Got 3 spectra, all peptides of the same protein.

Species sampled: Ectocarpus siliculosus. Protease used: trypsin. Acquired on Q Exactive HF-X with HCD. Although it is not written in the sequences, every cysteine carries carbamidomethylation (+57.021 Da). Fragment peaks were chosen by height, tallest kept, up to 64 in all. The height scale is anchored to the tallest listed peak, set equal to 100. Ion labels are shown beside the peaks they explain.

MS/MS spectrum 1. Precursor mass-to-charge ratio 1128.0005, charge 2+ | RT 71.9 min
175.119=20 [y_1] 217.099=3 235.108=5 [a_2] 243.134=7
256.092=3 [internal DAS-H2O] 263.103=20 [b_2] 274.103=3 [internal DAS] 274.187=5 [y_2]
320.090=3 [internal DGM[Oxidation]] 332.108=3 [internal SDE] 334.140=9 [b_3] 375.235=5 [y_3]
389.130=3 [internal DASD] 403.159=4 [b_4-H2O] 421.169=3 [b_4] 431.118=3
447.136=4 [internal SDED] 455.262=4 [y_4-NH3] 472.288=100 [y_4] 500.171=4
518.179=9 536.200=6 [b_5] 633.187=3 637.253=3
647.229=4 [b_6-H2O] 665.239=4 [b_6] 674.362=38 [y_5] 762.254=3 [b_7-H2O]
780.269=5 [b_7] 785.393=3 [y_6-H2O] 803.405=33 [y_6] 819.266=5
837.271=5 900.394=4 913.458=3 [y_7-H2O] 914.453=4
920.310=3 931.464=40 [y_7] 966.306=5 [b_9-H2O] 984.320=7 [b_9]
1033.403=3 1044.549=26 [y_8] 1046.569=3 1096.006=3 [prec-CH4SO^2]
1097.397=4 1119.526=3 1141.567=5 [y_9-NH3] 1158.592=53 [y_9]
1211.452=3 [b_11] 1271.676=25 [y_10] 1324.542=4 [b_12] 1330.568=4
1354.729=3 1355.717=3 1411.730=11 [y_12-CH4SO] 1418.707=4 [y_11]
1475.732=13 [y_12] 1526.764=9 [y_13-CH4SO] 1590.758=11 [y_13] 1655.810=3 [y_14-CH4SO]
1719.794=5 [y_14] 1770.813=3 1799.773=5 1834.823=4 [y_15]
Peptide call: FDASDEDGM[Oxidation]INLQEW[Oxidation]PTVR (confidence 90%)

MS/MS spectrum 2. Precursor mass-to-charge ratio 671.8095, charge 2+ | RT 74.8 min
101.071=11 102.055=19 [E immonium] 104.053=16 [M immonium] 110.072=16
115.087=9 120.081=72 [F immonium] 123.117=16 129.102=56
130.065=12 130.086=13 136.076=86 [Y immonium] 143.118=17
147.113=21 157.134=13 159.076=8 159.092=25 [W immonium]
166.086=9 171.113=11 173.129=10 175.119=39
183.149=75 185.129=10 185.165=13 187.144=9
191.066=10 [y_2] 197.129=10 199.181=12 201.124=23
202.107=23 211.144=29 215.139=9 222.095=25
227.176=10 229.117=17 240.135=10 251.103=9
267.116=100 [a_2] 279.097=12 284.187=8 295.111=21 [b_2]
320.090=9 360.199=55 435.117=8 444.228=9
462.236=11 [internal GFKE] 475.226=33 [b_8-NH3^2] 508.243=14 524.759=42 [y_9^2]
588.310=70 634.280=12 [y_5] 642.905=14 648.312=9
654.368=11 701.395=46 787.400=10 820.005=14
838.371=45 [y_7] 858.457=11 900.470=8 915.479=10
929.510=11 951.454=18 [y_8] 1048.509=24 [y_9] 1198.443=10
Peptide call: MYPLGFKEWGD (confidence 99%)

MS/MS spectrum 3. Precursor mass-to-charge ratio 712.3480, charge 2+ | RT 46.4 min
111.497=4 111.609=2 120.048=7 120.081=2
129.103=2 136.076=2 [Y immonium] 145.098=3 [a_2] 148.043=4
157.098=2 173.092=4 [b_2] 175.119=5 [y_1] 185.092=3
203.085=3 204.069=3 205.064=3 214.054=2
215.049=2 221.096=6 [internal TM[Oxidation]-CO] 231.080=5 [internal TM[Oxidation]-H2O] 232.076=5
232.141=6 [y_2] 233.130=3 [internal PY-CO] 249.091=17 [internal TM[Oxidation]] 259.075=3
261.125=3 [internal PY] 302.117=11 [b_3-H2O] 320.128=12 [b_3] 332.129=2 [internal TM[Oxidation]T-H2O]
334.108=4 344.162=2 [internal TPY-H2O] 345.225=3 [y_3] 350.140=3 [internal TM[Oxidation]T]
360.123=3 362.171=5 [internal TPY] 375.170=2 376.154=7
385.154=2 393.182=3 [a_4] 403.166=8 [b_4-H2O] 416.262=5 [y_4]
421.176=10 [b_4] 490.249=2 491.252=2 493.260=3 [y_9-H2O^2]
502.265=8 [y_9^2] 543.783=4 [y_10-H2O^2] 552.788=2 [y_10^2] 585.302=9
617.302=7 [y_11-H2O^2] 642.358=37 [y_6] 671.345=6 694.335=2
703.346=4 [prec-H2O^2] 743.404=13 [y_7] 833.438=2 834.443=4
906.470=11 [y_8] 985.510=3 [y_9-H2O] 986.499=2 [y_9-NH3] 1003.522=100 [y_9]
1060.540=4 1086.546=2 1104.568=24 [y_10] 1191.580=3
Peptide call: ATM[Oxidation]TPYTPEALGR (confidence 99%)

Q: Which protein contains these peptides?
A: Alkaline phosphatase (Esi_0016_0048, D7FLI4).

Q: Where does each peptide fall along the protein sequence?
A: MYPLGFKEWGD (239-249), FDASDEDGMINLQEWPTVR (253-271), ATMTPYTPEALGR (327-339).

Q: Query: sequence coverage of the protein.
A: 43 of 503 residues; coverage 9%.